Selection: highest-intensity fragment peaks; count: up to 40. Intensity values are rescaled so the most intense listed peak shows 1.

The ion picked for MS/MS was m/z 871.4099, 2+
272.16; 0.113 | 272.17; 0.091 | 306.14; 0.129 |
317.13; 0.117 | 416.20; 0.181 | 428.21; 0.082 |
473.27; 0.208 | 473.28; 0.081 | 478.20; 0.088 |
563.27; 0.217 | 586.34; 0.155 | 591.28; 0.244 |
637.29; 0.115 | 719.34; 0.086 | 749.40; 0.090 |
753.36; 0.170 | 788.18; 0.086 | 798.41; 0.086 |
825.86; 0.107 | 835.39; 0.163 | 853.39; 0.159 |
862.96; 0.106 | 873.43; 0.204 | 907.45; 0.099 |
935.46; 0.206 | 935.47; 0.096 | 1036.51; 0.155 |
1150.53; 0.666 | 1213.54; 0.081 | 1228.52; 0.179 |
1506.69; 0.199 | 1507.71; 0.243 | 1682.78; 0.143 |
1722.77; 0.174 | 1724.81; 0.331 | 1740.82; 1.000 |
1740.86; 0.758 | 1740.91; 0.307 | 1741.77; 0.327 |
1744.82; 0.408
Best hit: AYADGINTGEYNTVPR as its M+1 isotope
ID confidence: 80%
Alternatives: AYADGIN(+0.98)TGEYNTVPR (prob. 5%)
Either deamidation, or the instrument picked a heavier isotope.
Observed mass: 1740.805 Da (M+1 peak)
Assignments under the best match:
y2	272.17
b3	306.14
b5	478.20
y5	586.34
b6	591.28
y6	749.40
y15(2+)	835.39
y8	935.46
y9	1036.51
y10	1150.53
y14	1506.69
prec	1740.82

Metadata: The biological material was derived from Chryseobacterium nematophagum. Sample details: material: culture supernatant (secreted proteins); genotype: wild type; time: overnight culture; extract: TCA precipitation. Enzyme used for proteolysis: trypsin. What were the spectra measured on? timsTOF HT.